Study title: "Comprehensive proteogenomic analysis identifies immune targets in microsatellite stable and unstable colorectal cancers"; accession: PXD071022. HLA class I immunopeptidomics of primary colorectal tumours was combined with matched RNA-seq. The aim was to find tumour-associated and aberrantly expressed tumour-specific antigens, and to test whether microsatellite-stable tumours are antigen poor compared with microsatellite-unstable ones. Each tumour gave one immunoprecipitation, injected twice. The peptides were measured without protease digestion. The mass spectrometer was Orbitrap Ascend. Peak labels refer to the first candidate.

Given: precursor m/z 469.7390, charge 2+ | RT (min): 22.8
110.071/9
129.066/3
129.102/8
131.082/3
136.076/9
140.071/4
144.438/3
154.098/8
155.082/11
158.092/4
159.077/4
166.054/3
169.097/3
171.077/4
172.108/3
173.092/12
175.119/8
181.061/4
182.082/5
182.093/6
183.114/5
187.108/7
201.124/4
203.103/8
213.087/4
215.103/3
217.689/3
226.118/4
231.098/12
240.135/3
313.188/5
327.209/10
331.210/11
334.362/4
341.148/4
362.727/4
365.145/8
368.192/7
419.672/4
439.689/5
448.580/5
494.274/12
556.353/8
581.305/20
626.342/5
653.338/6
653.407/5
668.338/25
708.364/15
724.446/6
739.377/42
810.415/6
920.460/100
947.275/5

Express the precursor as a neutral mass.
A neutral mass of 937.463 Da follows from (m/z − 1.00728) × 2.

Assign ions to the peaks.
136.076 imm Y; 158.092 y1-NH3; 172.108 a2; 175.119 y1; 182.093 b2-H2O; 331.210 y3; 341.148 b4-NH3; 494.274 y4; 581.305 y5; 668.338 y6; 739.377 y7; 810.415 y8

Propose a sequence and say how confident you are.
- QAASSYGVR - 99%